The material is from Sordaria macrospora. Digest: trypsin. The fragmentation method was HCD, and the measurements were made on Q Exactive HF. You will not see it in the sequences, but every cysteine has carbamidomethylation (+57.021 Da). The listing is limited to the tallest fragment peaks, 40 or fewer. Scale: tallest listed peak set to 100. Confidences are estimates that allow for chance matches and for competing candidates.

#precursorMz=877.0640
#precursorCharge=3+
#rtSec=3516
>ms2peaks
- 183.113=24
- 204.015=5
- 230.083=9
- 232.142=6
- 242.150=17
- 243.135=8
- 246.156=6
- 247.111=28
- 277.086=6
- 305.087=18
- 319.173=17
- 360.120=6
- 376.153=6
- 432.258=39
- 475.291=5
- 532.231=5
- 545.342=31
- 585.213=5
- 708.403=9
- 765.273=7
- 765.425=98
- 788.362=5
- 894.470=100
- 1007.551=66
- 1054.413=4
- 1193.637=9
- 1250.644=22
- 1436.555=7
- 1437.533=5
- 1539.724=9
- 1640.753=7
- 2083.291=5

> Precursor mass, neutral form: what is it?
2628.170 Da, from (m/z − 1.00728) × 3.

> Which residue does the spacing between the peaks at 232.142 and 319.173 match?
Between the peaks lies a gap of 87.031, matching serine (S), for which the residue mass is 87.032.

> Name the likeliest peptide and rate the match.
VM[Oxidation]EM[Oxidation]LSEHTCEGWLEGYILSGR (0.99)

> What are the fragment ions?
- 232.142: y2+
- 319.173: y3+
- 432.258: y4+
- 545.342: y5+
- 708.403: y6+
- 765.425: y7+
- 894.470: y8+
- 1007.551: y9+
- 1193.637: y10+
- 1250.644: y11+
- 1539.724: y13+
- 247.111: b2+
- 376.153: b3+
- 1436.555: b12+
- 183.113: b2-CH4SO+
- 243.135: int LE
- 277.086: int M[Oxidation]E

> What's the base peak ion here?
m/z 894.470 represents y8+, namely the last 8 residues (EGYILSGR), charge 1+.

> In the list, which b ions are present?
b2, b3 and b12.

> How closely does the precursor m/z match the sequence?
Taking 877.0626 as the calculated m/z, the error equals +1.6 ppm.

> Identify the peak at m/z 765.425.
The ion at m/z 765.425 is y7+, corresponding to the last 7 residues (GYILSGR), charge 1+.